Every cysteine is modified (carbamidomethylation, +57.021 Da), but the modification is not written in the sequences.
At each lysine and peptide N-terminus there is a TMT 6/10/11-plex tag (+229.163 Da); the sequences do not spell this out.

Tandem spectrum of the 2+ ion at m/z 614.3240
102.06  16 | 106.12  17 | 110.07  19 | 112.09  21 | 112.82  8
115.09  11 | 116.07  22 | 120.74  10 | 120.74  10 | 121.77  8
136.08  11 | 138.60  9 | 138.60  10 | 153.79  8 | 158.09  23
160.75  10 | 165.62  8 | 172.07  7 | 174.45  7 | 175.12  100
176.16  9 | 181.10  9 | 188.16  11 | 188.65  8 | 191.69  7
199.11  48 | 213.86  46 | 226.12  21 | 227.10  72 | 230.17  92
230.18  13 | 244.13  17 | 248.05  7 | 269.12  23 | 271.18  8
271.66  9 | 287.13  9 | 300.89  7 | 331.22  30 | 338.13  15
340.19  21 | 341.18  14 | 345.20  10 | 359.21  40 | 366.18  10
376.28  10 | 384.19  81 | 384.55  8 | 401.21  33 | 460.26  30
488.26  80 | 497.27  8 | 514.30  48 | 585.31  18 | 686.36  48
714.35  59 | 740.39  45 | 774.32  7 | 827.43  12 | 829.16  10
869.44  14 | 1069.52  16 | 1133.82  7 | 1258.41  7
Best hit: EEPELPER (confidence 0.99)
Modifications: only the fixed ones
Elemental formula: C50[13C]4H87N12[15N]O19
Monoisotopic mass: 1226.6346 Da
Mass error: -0.9 ppm
Peak assignments:
y1 175.12
y3 401.21
y4 514.30
y6 740.39
y7 869.44
b1 359.21
b2 488.26
b3 585.31
b4 714.35
b5 827.43
y1-NH3 158.09
y2-NH3 287.13
y3-NH3 384.19
y4-NH3 497.27
a1 331.22
a2 460.26
a4 686.36
int EP-CO 199.11
int EP 227.10
int PEL 340.19
immonium E 102.06
immonium R-NH3 112.09
cleaved tag 230.17

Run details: The sample material stems from Drosophila melanogaster. Sample details: material: whole embryos; time: 3-5 h after egg laying (post-MZT); extract: iPOND streptavidin pull-down of EdU-labelled nascent chromatin; multiplexed conditions: EdU pulse and thymidine chase replicates. The digesting enzyme was trypsin. MS/MS fragmentation: HCD.